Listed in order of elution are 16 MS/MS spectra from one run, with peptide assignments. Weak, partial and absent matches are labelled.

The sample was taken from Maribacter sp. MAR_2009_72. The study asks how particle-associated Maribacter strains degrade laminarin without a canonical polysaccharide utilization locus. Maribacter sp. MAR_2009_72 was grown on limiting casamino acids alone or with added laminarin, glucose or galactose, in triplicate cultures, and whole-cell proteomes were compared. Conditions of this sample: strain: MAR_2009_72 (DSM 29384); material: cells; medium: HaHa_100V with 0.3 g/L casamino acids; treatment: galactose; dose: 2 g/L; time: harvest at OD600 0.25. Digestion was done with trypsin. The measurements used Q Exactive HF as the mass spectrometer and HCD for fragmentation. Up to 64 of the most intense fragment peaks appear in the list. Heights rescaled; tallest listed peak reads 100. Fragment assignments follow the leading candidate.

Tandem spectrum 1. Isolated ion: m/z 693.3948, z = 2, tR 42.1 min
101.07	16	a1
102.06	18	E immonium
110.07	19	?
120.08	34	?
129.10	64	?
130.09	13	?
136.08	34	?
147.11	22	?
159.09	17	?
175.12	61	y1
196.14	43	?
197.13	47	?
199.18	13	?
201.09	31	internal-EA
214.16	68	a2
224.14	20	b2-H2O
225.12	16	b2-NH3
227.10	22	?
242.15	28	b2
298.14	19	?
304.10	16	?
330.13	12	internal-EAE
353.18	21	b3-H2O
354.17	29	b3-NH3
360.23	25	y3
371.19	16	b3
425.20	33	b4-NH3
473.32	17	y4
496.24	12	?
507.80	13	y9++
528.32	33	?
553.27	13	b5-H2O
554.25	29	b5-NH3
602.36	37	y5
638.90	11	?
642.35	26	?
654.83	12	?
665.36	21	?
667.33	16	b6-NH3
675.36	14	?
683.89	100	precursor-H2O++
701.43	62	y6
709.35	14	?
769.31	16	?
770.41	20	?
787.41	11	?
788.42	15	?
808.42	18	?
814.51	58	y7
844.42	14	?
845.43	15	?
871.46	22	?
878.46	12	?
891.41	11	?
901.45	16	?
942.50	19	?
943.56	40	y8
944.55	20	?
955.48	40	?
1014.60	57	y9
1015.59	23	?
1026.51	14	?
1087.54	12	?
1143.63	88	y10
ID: QIEAEIVEIGKR via the M+1 peak
Chance of being right: 99%

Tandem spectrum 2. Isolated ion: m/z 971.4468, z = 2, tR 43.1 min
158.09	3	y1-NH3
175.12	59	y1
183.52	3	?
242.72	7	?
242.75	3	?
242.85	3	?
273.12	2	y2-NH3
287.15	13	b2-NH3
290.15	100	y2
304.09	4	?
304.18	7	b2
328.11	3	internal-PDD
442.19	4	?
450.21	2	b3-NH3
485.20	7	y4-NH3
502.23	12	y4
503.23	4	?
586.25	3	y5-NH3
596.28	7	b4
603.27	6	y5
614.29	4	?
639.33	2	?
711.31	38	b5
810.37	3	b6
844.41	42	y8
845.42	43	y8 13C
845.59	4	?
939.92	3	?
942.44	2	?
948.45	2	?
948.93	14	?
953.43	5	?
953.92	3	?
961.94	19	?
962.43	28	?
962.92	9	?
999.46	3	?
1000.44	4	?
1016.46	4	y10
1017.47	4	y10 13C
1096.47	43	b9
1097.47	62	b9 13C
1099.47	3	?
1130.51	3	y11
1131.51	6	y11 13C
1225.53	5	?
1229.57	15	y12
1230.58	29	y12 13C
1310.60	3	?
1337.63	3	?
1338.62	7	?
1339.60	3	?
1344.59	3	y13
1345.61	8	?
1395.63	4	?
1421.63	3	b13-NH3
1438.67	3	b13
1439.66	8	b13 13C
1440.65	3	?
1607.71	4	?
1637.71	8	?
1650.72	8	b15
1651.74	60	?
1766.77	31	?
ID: FRYEDVNGDGAITPDDR via the M+2 peak
Chance of being right: 99%

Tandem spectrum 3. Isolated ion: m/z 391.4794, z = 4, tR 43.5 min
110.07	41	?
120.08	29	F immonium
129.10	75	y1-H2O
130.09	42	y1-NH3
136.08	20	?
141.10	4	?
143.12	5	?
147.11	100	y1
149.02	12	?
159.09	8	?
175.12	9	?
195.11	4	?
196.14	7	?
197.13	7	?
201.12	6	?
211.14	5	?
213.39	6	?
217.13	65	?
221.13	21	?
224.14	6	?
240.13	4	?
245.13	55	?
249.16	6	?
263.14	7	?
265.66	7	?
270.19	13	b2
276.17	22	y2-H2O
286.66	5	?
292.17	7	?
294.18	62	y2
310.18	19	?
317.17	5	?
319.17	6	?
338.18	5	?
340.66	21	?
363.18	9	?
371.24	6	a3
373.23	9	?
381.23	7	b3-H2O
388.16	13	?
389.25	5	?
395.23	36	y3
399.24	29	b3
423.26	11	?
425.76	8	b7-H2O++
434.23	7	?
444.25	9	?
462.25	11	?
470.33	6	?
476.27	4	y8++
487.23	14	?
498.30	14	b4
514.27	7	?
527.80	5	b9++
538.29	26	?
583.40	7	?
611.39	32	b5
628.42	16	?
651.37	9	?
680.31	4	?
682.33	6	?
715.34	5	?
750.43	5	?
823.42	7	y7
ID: RLEVLKEEGITFK via the M+1 peak
Chance of being right: 99%

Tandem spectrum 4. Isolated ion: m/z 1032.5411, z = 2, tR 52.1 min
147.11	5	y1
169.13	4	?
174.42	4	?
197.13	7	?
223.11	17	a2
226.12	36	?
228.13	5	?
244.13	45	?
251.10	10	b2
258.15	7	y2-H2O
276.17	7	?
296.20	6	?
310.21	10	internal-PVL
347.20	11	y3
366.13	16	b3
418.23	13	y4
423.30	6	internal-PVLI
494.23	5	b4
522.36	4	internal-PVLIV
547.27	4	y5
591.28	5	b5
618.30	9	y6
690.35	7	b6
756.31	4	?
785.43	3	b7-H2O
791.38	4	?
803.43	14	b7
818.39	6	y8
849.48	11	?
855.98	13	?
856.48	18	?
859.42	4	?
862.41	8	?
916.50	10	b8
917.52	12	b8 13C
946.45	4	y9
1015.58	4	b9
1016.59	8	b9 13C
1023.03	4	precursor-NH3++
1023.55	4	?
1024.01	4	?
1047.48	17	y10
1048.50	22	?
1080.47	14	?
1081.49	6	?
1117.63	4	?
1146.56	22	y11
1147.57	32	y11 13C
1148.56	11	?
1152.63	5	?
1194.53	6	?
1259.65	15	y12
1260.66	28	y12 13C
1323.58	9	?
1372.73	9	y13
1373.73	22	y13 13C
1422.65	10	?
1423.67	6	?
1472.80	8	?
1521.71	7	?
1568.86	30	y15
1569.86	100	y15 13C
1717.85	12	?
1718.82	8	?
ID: SYDKPVLIVTQAEAEAAEK via the M+2 peak
Chance of being right: 99%

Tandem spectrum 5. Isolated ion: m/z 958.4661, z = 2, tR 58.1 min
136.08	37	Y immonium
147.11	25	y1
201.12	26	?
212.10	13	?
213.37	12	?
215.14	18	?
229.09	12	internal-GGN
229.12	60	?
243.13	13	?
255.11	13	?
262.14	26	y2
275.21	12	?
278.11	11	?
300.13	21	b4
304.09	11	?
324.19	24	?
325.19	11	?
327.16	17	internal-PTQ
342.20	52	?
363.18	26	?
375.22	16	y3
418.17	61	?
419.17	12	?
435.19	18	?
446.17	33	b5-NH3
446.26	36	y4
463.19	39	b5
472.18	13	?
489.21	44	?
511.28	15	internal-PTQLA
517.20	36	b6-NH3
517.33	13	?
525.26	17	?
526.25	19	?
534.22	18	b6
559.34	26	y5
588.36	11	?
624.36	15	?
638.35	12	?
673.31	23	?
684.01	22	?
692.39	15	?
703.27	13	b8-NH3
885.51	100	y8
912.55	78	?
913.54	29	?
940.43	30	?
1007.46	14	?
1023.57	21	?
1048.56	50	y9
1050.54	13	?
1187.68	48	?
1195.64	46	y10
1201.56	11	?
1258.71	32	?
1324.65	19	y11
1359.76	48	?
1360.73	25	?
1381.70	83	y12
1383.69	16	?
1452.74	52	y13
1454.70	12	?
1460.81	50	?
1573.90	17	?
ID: AGGNYAGQ[+0.9840]FYPTQLAIDK via the M+1 peak
Chance of being right: 90%

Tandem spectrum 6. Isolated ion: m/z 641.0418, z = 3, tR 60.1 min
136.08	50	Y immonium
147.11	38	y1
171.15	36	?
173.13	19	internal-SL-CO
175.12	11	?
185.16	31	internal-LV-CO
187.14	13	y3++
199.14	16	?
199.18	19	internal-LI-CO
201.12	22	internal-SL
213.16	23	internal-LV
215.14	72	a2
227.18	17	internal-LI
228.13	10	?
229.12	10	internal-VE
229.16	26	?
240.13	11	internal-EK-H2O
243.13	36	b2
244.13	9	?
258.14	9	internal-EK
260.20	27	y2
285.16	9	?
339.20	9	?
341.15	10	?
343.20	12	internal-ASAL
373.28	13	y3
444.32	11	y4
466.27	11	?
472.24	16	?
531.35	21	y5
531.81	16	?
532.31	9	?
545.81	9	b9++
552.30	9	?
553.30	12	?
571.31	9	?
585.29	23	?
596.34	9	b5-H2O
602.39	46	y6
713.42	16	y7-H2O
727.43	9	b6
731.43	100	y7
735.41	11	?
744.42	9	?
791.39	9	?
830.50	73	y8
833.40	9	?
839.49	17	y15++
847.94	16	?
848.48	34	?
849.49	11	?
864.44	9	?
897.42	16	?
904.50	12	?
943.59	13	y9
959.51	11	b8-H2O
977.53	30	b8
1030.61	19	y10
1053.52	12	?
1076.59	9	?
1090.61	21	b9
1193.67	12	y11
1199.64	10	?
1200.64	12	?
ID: IEKDKLYSLVEASALIK via the M+1 peak
Chance of being right: 99%

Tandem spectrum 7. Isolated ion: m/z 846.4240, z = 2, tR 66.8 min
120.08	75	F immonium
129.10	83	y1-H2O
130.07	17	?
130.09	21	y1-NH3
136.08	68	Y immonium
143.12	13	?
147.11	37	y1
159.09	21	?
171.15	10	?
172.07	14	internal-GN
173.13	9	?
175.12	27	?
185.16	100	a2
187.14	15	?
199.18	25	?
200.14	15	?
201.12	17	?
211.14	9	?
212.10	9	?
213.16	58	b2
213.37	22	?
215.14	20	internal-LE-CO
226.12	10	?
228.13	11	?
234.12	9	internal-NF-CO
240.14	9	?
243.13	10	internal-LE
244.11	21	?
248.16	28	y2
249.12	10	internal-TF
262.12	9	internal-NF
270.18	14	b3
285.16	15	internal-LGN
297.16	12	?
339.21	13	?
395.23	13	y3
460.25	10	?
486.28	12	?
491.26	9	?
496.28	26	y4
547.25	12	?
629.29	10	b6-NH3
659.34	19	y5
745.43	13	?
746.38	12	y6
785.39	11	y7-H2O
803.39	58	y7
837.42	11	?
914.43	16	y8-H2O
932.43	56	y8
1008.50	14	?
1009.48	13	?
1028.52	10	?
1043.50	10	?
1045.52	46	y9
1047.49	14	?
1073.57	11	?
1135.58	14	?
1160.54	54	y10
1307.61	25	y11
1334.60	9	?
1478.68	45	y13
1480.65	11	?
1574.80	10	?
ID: VLGNFDLEGSYTFTK via the M+1 peak
Chance of being right: 99%

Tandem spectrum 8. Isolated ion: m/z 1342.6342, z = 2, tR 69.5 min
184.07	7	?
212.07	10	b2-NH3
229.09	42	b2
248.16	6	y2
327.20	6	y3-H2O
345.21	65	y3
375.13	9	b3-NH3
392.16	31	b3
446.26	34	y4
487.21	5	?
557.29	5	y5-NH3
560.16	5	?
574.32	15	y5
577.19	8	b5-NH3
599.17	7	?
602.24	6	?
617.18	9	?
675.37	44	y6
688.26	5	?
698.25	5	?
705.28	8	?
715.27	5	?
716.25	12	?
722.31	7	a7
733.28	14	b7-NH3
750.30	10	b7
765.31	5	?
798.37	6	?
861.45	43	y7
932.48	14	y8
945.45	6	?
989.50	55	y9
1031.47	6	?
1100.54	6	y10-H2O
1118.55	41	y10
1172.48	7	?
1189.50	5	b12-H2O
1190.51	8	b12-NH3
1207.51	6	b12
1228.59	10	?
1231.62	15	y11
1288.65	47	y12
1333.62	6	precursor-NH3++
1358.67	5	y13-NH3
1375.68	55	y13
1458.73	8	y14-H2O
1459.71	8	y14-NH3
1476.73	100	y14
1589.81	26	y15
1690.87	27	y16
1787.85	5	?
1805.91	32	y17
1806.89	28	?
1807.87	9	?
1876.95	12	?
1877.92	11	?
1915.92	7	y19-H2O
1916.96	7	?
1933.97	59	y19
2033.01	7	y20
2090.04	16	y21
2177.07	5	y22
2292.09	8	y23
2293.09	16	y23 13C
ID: NNYN[+0.9840]SGVGADTITSGLEGAWTQTPTK via the M+1 peak
Chance of being right: 90%

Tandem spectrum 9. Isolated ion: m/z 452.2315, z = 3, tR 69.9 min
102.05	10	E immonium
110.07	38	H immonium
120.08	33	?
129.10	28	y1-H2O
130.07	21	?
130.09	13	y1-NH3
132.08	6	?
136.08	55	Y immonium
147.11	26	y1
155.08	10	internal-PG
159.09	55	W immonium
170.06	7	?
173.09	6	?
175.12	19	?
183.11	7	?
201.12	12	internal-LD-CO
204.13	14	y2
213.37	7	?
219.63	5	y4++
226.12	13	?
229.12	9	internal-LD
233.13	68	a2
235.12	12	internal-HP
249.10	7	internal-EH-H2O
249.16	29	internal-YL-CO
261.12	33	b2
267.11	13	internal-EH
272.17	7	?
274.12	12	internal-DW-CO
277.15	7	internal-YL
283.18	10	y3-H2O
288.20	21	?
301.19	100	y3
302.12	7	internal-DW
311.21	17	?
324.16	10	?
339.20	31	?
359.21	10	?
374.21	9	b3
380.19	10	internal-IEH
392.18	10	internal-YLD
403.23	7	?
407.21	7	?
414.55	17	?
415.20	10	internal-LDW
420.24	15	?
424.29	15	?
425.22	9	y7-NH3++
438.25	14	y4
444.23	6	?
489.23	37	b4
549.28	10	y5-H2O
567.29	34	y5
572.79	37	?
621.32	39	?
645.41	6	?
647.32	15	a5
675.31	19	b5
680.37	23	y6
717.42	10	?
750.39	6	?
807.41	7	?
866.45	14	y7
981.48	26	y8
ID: PYLDWIEHPGK
Chance of being right: 99%

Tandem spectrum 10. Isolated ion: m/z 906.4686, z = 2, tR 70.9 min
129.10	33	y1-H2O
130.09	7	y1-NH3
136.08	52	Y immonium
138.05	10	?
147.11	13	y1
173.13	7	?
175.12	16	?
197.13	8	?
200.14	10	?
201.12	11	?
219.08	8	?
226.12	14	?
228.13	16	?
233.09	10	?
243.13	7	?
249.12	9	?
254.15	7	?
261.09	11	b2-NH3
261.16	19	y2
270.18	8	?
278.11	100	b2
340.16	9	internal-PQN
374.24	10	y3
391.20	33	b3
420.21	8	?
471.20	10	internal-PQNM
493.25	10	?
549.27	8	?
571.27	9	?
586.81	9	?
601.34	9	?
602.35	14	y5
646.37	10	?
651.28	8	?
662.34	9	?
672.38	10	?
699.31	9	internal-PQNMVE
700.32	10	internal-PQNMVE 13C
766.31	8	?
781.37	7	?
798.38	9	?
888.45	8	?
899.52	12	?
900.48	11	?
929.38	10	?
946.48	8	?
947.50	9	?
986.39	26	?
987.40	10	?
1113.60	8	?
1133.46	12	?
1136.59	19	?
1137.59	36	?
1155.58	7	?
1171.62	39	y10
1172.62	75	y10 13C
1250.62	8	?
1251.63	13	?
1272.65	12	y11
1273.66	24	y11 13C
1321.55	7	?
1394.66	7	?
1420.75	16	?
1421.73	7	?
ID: YNLFTPQNMVEVLNK via the M+2 peak
Chance of being right: 80%
Competing matches: YNLFTPQN[+0.9840]MVEVLNK via the M+1 peak (15%)

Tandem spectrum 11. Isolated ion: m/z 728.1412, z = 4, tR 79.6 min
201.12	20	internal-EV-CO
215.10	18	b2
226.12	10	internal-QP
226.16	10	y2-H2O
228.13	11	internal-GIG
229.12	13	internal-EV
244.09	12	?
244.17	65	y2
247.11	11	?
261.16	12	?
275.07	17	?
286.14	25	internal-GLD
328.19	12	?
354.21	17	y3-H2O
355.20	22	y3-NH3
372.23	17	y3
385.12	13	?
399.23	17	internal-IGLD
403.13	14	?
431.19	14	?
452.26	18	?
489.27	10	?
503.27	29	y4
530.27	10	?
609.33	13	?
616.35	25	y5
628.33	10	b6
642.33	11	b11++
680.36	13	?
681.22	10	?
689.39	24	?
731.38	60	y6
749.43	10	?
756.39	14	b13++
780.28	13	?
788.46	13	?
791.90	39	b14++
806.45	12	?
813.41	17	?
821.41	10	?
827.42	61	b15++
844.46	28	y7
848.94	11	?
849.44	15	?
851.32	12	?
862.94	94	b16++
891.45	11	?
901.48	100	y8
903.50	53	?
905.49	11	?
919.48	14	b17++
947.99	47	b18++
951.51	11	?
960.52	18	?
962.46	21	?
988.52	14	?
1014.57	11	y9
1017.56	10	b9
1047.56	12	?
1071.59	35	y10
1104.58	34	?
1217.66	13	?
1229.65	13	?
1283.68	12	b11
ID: VN[+0.9840]GKEVYLIHEPMAAAIGIGLDIMQPK via the M+1 peak
Chance of being right: 90%

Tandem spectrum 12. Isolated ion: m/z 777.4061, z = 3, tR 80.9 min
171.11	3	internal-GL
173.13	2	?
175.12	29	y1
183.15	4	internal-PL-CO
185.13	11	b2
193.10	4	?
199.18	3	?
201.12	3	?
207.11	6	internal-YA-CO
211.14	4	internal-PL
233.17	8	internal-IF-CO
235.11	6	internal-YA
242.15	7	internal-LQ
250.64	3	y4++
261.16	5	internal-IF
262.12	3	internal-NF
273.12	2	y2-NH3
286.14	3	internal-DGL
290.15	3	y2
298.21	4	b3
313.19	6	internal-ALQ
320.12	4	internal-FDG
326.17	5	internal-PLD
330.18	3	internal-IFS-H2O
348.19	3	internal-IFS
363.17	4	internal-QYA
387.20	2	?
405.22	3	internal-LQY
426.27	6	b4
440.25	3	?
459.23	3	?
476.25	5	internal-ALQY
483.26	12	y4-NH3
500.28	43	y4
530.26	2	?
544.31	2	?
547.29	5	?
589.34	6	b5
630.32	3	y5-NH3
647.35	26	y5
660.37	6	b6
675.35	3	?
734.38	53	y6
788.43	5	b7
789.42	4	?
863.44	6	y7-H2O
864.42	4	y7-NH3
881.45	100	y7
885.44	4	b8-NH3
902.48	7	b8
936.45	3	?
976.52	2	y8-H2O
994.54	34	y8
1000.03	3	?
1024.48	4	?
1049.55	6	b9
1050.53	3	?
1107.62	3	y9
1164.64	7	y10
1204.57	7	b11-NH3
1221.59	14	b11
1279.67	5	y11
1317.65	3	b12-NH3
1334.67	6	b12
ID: IALQYAQNFDGLIFSFPLDR via the M+2 peak
Chance of being right: 99%

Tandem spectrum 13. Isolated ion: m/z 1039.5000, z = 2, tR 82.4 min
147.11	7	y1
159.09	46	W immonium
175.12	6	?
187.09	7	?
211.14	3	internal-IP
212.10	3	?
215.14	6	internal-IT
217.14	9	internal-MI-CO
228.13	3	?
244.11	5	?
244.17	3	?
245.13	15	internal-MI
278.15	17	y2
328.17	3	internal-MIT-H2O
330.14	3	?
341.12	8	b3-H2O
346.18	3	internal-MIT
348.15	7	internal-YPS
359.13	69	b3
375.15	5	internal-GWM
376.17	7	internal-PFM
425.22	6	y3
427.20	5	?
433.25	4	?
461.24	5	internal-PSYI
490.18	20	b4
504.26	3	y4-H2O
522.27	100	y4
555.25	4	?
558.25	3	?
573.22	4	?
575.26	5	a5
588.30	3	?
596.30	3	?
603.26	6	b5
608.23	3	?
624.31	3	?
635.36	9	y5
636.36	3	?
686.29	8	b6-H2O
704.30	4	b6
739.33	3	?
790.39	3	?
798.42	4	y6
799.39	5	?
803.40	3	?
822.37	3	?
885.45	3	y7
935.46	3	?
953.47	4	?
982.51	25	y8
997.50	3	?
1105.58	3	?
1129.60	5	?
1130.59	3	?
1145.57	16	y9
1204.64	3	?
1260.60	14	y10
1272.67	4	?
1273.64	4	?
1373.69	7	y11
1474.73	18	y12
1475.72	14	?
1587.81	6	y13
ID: DGWMITLDYPSYIPFMK via the M+1 peak
Chance of being right: 99%

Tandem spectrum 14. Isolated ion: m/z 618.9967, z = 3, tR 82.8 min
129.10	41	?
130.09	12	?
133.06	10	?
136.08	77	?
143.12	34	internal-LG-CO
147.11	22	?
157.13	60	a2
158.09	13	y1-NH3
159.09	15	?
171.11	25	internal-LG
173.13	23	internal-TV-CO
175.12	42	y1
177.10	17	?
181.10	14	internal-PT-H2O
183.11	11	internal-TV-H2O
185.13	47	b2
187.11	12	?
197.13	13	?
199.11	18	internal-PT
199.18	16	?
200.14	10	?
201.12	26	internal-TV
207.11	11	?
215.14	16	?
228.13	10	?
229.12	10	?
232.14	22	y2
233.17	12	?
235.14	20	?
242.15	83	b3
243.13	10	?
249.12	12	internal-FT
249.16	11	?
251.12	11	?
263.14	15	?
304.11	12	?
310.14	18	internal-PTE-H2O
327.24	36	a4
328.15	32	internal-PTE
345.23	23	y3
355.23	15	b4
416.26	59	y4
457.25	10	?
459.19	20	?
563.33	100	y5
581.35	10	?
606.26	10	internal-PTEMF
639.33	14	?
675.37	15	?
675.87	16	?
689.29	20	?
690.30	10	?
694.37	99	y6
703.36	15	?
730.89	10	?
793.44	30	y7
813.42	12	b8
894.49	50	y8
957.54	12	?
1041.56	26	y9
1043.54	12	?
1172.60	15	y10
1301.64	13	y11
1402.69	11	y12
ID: ALGIPTEMFTVMFALGR via the M+1 peak
Chance of being right: 99%

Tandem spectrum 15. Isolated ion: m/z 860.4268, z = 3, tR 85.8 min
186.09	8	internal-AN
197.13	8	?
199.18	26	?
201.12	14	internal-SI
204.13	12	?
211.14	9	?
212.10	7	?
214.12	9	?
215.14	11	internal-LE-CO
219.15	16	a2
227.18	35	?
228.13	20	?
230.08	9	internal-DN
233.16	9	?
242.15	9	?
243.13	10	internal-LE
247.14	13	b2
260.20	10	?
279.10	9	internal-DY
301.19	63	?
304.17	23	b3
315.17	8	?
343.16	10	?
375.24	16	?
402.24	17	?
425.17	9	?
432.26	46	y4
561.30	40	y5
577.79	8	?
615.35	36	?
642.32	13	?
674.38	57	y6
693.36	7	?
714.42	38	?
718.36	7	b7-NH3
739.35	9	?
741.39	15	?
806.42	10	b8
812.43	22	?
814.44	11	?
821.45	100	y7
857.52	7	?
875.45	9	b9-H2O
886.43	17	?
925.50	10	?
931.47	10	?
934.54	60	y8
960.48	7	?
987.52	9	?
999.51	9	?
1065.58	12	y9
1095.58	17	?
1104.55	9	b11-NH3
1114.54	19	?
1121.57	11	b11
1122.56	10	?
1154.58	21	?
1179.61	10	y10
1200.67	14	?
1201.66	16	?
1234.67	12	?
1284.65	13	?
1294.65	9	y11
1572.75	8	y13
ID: VFGVFANASIDYDNMLFLEGSLR via the M+1 peak
Chance of being right: 99%

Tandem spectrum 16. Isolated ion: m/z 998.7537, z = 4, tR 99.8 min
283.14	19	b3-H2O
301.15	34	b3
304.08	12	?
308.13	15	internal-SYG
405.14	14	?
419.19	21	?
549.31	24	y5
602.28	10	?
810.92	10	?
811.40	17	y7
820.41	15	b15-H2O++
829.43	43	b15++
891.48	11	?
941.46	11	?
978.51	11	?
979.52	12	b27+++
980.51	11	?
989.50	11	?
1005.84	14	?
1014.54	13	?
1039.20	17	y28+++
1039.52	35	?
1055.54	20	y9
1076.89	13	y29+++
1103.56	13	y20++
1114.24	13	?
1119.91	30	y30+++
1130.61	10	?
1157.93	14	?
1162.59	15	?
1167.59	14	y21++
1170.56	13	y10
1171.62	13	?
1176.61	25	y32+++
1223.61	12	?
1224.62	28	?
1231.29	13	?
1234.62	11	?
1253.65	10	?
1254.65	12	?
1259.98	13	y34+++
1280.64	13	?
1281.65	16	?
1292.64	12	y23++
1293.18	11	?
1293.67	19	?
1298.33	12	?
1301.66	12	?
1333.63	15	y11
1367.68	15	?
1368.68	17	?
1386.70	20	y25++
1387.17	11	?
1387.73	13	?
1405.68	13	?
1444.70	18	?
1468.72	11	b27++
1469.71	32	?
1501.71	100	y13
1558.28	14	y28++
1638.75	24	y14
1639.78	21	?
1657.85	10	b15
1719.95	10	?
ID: VNSYGLEITELSTHLQGQLVAVHPAYDLMFDSFAPK via the M+1 peak
Chance of being right: 90%